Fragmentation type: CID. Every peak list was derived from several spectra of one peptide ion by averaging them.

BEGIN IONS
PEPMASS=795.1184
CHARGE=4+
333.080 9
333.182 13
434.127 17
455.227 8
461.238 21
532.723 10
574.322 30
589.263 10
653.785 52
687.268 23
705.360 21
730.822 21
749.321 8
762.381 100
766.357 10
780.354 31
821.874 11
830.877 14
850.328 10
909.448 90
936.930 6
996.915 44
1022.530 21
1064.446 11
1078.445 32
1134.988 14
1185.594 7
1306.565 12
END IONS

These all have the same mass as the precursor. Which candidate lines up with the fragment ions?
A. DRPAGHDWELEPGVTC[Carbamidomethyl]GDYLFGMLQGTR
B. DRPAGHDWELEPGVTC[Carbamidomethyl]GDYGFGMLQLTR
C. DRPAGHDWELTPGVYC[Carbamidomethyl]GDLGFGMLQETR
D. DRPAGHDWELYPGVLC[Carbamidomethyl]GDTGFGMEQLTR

Option: A; peptide: DRPAGHDWELEPGVTC[Carbamidomethyl]GDYLFGMLQGTR. The b and y ions that match come to 21 for A, 13 for B, 5 for C and 4 for D.

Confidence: 0.99
Fragment assignments: y3 = 333.182, y4 = 461.238, y5 = 574.322, y6 = 705.360, y7 = 762.381, y8 = 909.448, y8 2+ = 455.227, y9 = 1022.530, y10 = 1185.594, y27 4+ = 766.357, b7 = 749.321, b9 = 1064.446, b9 2+ = 532.723, b10 2+ = 589.263, b11 = 1306.565, b11 2+ = 653.785, b13 2+ = 730.822, b14 2+ = 780.354, b15 2+ = 830.877, b18 2+ = 996.915, b19 2+ = 1078.445, b20 2+ = 1134.988, b15-H2O 2+ = 821.874, int C[Carbamidomethyl]GD = 333.080, int TC[Carbamidomethyl]GD = 434.127